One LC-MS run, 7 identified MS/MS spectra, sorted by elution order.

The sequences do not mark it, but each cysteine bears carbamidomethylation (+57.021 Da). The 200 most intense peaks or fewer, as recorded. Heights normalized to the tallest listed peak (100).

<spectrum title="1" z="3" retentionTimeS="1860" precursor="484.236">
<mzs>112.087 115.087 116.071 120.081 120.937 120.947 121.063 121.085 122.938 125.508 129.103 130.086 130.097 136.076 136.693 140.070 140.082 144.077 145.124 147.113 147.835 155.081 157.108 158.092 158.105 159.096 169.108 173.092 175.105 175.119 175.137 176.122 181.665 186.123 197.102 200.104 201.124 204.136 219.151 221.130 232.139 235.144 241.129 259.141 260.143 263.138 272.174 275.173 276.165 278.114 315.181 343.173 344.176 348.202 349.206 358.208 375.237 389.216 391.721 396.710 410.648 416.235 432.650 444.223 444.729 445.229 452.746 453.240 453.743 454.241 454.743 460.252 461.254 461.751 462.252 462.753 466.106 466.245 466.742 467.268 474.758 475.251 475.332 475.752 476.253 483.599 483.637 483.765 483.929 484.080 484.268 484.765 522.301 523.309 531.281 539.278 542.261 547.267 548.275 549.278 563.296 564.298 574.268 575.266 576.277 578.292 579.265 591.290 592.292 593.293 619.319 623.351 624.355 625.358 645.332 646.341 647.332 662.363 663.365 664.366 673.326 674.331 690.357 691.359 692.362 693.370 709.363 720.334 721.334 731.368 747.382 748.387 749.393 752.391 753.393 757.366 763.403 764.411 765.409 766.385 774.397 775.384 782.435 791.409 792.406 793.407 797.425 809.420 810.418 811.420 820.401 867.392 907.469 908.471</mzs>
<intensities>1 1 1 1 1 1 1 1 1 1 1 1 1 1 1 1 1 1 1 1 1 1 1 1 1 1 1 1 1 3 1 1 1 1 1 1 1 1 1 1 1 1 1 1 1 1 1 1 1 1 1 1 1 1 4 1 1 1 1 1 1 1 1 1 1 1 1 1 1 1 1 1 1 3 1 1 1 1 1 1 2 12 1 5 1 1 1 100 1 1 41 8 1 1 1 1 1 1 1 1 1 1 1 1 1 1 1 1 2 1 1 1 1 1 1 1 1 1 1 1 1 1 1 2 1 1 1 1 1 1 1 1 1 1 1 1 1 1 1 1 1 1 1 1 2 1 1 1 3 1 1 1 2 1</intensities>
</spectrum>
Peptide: VYNTAEQNAANAGK (prob. 90%)
Annotated peaks:
- 129.103: y1-H2O
- 130.086: y1-NH3
- 136.076: imm(Y)
- 147.113: y1
- 186.123: y2-H2O
- 204.136: y2
- 235.144: a2
- 263.138: b2
- 275.173: y3
- 389.216: y4
- 460.252: y5
- 531.281: y6
- 645.332: y7
Likely co-fragmented peptide: RGETFVTR [z=2] - y1 175.119, y2 276.165, b3 343.173, y3 375.237, b4 444.223, y4 522.301, b5 591.290, y5 623.351, b6 690.357, y6 752.391, b7 791.409, y7 809.420

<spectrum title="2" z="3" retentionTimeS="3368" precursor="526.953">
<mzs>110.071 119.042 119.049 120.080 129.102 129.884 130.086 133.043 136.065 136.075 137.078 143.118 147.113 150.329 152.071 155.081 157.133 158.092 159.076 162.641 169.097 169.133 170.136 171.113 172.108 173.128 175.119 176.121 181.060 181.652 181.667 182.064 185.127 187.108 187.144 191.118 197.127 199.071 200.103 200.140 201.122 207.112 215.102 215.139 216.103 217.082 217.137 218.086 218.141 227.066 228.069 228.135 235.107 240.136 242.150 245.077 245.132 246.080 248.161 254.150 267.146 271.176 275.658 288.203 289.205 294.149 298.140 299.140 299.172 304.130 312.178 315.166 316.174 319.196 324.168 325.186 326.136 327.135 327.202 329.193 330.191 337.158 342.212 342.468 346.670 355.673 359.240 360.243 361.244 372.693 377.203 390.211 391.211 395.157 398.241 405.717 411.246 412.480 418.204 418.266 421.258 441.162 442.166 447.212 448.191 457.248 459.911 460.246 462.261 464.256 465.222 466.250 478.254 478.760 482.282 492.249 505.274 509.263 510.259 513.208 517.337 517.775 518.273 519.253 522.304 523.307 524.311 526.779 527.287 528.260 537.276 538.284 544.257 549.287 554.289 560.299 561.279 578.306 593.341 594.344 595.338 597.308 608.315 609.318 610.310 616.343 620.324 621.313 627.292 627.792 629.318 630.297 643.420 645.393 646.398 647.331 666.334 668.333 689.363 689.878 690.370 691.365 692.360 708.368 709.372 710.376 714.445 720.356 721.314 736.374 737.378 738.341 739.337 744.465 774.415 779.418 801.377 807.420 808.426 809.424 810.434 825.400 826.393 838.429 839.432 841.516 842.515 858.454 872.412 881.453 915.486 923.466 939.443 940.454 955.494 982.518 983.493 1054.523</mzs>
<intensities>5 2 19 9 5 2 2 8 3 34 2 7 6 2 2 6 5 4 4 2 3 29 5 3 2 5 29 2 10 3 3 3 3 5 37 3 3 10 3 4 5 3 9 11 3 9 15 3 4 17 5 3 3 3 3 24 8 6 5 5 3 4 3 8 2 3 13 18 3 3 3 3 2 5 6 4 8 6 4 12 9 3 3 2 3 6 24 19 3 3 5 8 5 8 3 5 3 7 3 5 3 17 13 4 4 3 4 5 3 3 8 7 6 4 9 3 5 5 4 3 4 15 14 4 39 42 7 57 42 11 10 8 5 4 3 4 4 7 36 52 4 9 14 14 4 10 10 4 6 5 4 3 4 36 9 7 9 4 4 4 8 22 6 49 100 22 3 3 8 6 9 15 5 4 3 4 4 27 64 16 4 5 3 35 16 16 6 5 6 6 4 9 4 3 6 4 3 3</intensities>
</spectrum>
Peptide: QAHQICPVGAVVATK (prob. 90%)
Annotated peaks:
- 110.071: imm(H)
- 129.102: y1-H2O
- 130.086: y1-NH3
- 133.043: imm(C(cam))
- 147.113: y1
- 172.108: a2
- 200.103: b2
- 201.122: y4-NH3 2+
- 248.161: y2
- 319.196: y3
- 337.158: b3
- 418.204: b7 2+
- 418.266: y4
- 421.258: y9 2+
- 447.212: b4-H2O
- 448.191: b4-NH3
- 465.222: b4
- 517.337: y5
- 560.299: b5-H2O
- 561.279: b5-NH3
- 578.306: b5
- 645.393: y7
- 646.398: y7 isotope
- 690.370: y13 2+
- 708.368: b14-NH3 2+
- 721.314: b6-NH3
- 738.341: b6
- 744.465: y8
- 841.516: y9
- 842.515: y9 isotope

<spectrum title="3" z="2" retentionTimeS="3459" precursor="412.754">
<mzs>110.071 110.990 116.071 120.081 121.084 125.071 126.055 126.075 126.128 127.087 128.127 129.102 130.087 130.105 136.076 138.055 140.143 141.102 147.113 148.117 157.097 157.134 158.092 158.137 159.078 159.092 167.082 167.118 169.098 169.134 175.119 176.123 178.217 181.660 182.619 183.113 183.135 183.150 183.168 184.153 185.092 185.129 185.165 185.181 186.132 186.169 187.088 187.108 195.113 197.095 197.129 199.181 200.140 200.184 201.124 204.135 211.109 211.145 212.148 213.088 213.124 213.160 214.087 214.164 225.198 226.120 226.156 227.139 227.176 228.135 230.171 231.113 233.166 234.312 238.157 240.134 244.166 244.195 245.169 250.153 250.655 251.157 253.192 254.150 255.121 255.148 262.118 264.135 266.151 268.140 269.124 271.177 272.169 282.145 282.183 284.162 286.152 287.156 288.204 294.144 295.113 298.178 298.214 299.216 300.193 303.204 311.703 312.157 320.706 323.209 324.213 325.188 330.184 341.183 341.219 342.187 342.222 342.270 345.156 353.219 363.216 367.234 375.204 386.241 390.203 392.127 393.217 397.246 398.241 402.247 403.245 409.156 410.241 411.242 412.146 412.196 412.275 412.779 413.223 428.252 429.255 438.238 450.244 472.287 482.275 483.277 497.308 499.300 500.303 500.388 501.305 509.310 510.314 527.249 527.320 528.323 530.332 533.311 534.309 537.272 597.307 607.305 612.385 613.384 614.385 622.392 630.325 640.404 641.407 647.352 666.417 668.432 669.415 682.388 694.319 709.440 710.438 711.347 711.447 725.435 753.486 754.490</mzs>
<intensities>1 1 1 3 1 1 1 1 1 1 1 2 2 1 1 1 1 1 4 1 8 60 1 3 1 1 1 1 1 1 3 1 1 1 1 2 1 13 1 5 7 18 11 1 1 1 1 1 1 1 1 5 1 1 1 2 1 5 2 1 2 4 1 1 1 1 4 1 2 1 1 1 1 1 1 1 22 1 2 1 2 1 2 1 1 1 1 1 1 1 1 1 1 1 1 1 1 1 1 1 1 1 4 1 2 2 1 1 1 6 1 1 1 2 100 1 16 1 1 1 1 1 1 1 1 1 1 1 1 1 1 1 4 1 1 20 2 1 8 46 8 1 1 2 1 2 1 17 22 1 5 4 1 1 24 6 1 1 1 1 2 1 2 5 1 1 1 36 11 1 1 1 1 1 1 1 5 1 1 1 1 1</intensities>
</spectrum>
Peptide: SPILAAPR (prob. 85%)
Annotated peaks:
- 157.097: a2
- 158.092: y1-NH3
- 167.082: b2-H2O
- 175.119: y1
- 176.123: y1 isotope
- 185.092: b2
- 255.148: y2-NH3
- 272.169: y2
- 298.178: b3
- 320.706: y6 2+
- 527.320: y5
- 528.323: y5 isotope
- 640.404: y6
- 641.407: y6 isotope
Likely co-fragmented peptide: ALIVSPPK [z=2] - y1 147.113, b2 185.129, y2 244.166, b3 298.214, y3 341.219, y4 428.252, y7 753.486

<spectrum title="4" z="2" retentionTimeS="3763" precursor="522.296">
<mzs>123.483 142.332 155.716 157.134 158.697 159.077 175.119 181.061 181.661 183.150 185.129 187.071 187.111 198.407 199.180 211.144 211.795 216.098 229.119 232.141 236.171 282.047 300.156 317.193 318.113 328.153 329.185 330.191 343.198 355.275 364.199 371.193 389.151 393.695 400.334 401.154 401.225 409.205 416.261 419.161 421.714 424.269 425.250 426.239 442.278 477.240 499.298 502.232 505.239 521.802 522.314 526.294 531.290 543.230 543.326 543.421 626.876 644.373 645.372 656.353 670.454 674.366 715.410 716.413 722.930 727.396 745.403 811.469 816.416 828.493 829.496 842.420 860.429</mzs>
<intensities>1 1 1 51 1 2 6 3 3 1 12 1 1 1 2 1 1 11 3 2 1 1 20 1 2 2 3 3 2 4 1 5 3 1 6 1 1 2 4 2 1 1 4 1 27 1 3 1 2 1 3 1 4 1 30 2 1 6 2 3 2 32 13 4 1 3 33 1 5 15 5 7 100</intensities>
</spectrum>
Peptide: SQLALDVAAR (prob. 90%)
Annotated peaks:
- 175.119: y1
- 216.098: b2
- 317.193: y3
- 329.185: b3
- 416.261: y4
- 531.290: y5
- 644.373: y6
- 645.372: y6 isotope
- 715.410: y7
- 716.413: y7 isotope
- 727.396: b7
- 811.469: y8-NH3
- 828.493: y8
- 829.496: y8 isotope
Likely co-fragmented peptide: AIDAMTPIGR [z=2] - b2 185.129, y2 232.141, b3 300.156, b4 371.193, y4 442.278, b5 502.232, y5 543.326, y6 674.366, y7 745.403, y8 860.429

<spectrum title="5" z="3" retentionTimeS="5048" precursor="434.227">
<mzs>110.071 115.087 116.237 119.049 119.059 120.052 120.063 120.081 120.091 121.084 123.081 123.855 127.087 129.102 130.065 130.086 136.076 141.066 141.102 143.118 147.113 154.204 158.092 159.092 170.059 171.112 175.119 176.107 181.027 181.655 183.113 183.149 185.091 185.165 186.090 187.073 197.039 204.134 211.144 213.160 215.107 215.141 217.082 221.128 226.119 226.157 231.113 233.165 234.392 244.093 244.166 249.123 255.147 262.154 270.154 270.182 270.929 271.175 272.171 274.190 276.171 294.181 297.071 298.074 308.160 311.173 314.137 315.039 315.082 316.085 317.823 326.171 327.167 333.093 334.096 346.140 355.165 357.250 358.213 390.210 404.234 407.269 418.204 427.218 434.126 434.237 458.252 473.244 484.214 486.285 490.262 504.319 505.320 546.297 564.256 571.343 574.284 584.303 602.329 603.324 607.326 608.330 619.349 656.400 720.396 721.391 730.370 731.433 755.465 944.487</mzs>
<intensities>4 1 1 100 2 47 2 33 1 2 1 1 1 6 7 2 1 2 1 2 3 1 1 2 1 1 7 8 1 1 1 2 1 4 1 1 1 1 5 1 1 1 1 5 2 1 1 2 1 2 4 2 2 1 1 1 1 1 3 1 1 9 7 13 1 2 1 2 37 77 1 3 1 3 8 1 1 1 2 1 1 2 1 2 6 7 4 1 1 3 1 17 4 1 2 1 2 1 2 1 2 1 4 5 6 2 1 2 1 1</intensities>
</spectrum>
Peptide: ADGIASNTLWPR (prob. 90%)
Annotated peaks:
- 158.092: y1-NH3
- 159.092: imm(W)
- 175.119: y1
- 187.073: b2
- 244.093: b3
- 255.147: y2-NH3
- 272.171: y2
- 458.252: y3
- 571.343: y4
- 944.487: y8
Likely co-fragmented peptide: LVGIELPK [z=2] - y1 147.113, b2 213.160, y2 244.166, b3 270.182, y3 357.250, y6 656.400, y7 755.465

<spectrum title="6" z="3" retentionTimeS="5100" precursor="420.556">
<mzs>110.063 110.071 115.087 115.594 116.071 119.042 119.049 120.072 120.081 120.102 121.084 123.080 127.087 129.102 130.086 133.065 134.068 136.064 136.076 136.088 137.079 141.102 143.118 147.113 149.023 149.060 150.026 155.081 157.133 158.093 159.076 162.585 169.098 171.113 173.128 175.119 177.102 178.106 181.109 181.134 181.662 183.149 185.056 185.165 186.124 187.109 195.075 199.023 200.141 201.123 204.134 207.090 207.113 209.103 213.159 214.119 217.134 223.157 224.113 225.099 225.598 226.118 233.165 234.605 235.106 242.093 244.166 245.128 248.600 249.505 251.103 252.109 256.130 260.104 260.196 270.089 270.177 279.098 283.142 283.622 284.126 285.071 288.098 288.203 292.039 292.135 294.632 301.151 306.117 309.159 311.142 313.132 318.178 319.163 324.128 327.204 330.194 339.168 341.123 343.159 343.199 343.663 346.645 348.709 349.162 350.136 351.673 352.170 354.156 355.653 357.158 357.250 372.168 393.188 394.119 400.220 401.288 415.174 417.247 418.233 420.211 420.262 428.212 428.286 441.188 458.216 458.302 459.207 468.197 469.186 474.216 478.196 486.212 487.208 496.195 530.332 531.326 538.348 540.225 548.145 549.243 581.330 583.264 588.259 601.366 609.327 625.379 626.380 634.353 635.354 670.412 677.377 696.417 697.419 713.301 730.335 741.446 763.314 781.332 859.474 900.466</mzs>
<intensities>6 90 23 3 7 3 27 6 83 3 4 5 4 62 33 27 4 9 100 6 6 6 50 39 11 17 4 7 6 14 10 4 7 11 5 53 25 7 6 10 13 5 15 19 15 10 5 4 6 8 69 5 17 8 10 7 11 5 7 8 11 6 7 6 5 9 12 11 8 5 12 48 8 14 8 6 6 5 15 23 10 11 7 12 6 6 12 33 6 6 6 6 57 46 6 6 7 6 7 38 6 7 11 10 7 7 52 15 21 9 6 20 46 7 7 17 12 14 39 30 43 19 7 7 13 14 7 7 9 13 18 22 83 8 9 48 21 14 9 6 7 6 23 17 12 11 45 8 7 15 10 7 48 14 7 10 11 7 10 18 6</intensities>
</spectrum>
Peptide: AYHNPFIVNGK (prob. 99%)
Annotated peaks:
- 110.071: imm(H)
- 120.081: imm(F)
- 121.084: imm(F) isotope
- 129.102: y1-H2O
- 130.086: y1-NH3
- 136.076: imm(Y)
- 137.079: imm(Y) isotope
- 147.113: y1
- 186.124: y2-H2O
- 187.109: y2-NH3
- 204.134: y2
- 207.113: a2
- 234.605: b4-H2O 2+
- 283.622: b5-NH3 2+
- 284.126: b5-NH3 2+ isotope
- 292.135: b5 2+
- 301.151: y3-NH3
- 318.178: y3
- 327.204: IVN internal
- 349.162: HNP internal
- 354.156: b3-H2O
- 357.158: b6-NH3 2+
- 372.168: b3
- 400.220: y4-NH3
- 415.174: YHN internal
- 417.247: y4
- 458.216: a4
- 468.197: b4-H2O
- 469.186: b4-NH3
- 486.212: b4
- 530.332: y5
- 583.264: b5
- 713.301: b6-NH3
- 730.335: b6
Likely co-fragmented peptide: AVDDYASHLLR [z=3] - b2 171.113, y1 175.119, y2 288.203, y3 401.288, y4 538.348, y5 625.379, y6 696.417

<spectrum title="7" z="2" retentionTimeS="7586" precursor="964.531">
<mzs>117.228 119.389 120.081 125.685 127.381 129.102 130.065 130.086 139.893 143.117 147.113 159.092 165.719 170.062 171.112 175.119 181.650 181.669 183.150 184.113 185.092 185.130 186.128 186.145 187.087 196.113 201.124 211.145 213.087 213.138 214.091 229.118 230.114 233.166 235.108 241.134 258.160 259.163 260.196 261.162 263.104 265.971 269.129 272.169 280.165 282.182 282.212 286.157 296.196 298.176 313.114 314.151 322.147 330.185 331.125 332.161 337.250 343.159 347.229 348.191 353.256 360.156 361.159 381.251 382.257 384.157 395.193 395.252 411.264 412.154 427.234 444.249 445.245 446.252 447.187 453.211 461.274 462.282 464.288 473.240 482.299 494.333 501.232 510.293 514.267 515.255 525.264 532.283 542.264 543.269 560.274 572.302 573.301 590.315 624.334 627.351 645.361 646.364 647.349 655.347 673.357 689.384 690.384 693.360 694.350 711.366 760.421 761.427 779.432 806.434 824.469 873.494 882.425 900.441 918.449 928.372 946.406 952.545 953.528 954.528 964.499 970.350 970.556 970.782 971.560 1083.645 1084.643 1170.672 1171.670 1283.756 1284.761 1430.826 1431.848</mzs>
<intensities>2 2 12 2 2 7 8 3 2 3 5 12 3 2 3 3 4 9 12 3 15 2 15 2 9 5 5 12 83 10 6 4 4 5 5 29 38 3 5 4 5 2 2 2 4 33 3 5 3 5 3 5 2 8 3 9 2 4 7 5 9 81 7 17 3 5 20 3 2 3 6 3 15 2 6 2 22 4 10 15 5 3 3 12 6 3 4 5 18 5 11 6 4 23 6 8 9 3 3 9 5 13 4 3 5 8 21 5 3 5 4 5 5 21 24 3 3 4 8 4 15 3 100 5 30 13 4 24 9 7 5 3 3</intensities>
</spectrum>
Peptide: WVPDFLSLPIAVENSLK (prob. 99%)
Annotated peaks:
- 120.081: imm(F)
- 129.102: y1-H2O
- 130.086: y1-NH3
- 147.113: y1
- 159.092: imm(W)
- 258.160: a2
- 259.163: a2 isotope
- 260.196: y2
- 280.165: SLP-H2O internal
- 282.182: PIA internal
- 286.157: b2
- 298.176: SLP internal
- 313.114: ENS-H2O internal
- 331.125: ENS internal
- 343.159: VEN internal
- 347.229: y3
- 348.191: FLS internal
- 360.156: PDF internal
- 361.159: PDF internal isotope
- 381.251: PIAV internal
- 382.257: PIAV internal isotope
- 411.264: LSLP internal
- 444.249: y4-NH3
- 461.274: y4
- 473.240: PDFL internal
- 510.293: PIAVE internal
- 560.274: PDFLS internal
- 572.302: y5-H2O
- 573.301: y5-H2O isotope
- 590.315: y5
- 624.334: PIAVEN internal
- 673.357: PDFLSL internal
- 689.384: y6
- 690.384: y6 isotope
- 760.421: y7
- 761.427: y7 isotope
- 952.545: y9-H2O
- 953.528: y9-NH3
- 954.528: y9-NH3 isotope
- 970.556: y9
- 971.560: y9 isotope
- 1083.645: y10
- 1084.643: y10 isotope
- 1170.672: y11
- 1171.670: y11 isotope
- 1283.756: y12
- 1284.761: y12 isotope
- 1430.826: y13

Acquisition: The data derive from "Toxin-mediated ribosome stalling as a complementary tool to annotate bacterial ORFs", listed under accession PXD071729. Source organism: Mycobacterium tuberculosis H37Rv. The sample was digested using trypsin. Spectra were acquired on Orbitrap Eclipse.